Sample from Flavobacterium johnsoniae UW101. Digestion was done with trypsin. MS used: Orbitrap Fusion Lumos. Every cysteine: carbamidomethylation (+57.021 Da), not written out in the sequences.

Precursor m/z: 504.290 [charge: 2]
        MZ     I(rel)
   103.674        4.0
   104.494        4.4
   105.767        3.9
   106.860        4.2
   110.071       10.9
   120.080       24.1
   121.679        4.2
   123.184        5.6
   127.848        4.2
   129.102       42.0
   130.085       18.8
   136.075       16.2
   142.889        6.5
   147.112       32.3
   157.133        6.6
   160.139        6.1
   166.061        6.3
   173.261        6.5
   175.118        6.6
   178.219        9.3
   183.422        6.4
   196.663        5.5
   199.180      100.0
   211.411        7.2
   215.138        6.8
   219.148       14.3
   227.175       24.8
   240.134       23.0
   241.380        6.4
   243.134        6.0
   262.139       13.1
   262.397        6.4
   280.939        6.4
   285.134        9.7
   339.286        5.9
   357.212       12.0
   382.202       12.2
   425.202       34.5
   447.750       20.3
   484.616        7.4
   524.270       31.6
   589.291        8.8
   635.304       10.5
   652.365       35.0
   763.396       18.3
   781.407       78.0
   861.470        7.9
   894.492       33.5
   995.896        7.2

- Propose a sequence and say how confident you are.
  1) LLEKVYDK: very high, 99%

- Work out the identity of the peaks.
  y1 147.11
y2 262.14
y3 425.20
y4 524.27
y5 652.37
y6 781.41
y7 894.49
y7++ 447.75
b2 227.18
b7 861.47
y1-H2O 129.10
y1-NH3 130.09
y6-H2O 763.40
y6-H2O++ 382.20
a2 199.18
int LE-CO 215.14
int LE 243.13
int EKV 357.21
immonium Y 136.08